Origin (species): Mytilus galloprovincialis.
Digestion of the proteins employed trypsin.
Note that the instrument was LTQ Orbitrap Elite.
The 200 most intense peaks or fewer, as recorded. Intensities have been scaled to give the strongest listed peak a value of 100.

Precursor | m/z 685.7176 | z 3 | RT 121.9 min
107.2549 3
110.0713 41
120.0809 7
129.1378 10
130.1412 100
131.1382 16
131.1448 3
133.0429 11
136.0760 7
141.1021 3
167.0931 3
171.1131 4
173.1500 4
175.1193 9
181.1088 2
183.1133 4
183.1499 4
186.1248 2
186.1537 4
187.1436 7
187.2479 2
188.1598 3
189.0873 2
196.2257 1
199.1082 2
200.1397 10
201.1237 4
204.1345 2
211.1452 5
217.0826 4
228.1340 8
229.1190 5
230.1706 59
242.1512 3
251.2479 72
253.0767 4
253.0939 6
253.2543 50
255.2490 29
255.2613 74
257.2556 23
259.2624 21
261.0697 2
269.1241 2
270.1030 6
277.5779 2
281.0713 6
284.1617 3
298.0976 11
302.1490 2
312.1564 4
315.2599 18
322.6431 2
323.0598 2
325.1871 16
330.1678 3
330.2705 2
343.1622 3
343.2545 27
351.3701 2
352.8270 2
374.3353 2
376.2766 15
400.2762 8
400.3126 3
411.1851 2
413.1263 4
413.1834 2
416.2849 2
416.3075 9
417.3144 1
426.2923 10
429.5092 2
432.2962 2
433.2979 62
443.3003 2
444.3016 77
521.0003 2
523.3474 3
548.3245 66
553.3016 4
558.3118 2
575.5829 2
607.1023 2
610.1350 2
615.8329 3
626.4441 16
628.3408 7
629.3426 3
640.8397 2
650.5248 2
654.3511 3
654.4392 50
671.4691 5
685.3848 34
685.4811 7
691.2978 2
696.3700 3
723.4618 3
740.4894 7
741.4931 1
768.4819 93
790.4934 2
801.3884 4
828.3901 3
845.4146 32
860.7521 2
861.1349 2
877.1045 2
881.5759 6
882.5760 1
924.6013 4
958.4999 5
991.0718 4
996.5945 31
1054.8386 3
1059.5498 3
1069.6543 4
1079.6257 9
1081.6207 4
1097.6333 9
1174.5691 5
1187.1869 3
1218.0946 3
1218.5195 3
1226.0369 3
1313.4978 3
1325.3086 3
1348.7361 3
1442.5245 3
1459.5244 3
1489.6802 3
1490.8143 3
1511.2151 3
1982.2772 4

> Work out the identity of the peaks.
{"376.2766": "y_1 +K(+229.16)", "433.2979": "y_2 +G", "548.3245": "y_3 +D", "845.4146": "y_5 +C(+57.02)H", "958.4999": "y_6 +I", "1059.5498": "y_7 +T", "1174.5691": "y_8 +D", "343.2545": "b_1 +(+229.16)-L", "444.3016": "b_2 +T", "654.4392": "b_4 +PL", "768.4819": "b_5 +N", "996.5945": "b_7 +ID", "1097.6333": "b_8 +T", "828.3901": "y_5-NH3", "426.2923": "b_2-H2O", "523.3474": "b_3-H2O", "1079.6257": "b_8-H2O", "315.2599": "a_1", "416.3075": "a_2", "626.4441": "a_4", "740.4894": "a_5", "171.1131": "int(TP-CO)", "183.1499": "int(PL-CO)", "189.0873": "int(DT-CO)", "199.1082": "int(TP)", "200.1397": "int(LN-CO)", "201.1237": "int(ID-CO)", "211.1452": "int(PL)", "217.0826": "int(DT)", "228.1340": "int(LN)", "229.1190": "int(ID)", "253.0939": "int(HD)", "270.1030": "int(C(+57.02)H-CO)", "298.0976": "int(C(+57.02)H)", "312.1564": "int(IDT-H2O)", "325.1871": "int(PLN)", "330.1678": "int(IDT)", "343.1622": "int(NID)", "413.1263": "int(C(+57.02)HD)", "553.3016": "int(PLNID)", "654.3511": "int(PLNIDT)", "110.0713": "imm. H", "133.0429": "imm. C(cam)", "230.1706": "whole tag", "129.1378": "reporter", "130.1412": "reporter", "131.1382": "reporter", "131.1448": "reporter", "417.3144": "a_2 M+1", "741.4931": "a_5 M+1"}

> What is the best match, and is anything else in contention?
(+229.16)-LTPLNIDTIC(+57.02)HDGK(+229.16)
Reliability: firm

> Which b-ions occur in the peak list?
b1, b2, b4, b5, b7 and b8.

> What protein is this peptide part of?
Hsp90 chaperone protein kinase-targeting subunit (MGAL_10B003765, A0A8B6E8R1), residues 111 to 124.